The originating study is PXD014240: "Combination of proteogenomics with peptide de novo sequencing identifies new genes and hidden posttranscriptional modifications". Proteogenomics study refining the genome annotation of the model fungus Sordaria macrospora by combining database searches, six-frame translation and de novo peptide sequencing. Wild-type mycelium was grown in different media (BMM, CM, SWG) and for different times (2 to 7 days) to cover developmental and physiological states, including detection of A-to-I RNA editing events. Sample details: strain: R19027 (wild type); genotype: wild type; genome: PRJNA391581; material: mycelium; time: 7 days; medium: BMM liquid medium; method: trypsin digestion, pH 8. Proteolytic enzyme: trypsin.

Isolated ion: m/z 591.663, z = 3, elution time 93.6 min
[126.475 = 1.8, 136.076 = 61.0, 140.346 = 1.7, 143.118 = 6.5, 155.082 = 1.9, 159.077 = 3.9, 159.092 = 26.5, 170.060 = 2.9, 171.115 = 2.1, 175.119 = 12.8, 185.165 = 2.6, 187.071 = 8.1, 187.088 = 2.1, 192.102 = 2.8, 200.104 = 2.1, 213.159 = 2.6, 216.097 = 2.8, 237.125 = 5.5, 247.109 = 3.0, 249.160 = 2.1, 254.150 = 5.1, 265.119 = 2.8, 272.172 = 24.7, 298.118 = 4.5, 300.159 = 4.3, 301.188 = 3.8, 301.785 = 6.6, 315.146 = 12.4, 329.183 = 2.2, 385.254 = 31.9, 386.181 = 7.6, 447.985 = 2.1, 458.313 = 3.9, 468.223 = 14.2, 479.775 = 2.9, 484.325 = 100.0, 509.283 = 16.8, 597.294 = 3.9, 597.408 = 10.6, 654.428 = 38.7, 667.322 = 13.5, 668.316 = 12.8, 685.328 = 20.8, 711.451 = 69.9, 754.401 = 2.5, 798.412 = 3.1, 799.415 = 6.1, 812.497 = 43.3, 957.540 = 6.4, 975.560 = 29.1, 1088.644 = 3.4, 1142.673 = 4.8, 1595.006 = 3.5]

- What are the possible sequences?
  EGIWQAIYTGGIVLPR
Reliability: almost certain

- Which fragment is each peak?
  Imm-Y 136.076; a2 159.077; Imm-W 159.092; y1 175.119; int IV-CO 185.165; b2 187.071; int QA 200.104; int IV 213.159; int TGG 216.097; int YT-CO 237.125; int YT-H2O 247.109; int YT 265.119; y2 272.172; int WQ 315.146; int TGGI 329.183; y3 385.254; int WQA 386.181; b4-H2O 468.223; y9-NH3++ 479.775; y4 484.325; y5 597.408; y6 654.428; b6-H2O 667.322; b6 685.328; y7 711.451; b7 798.412; y8 812.497; y9 975.560; y10 1088.644

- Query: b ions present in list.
  b2, b6 and b7.

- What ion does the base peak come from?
  The signal at m/z 484.325 corresponds to y4, namely the last 4 residues (VLPR), charge 1+.

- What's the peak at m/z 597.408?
  Peak m/z 597.408 -> y5: the last 5 residues (IVLPR), charge 1+.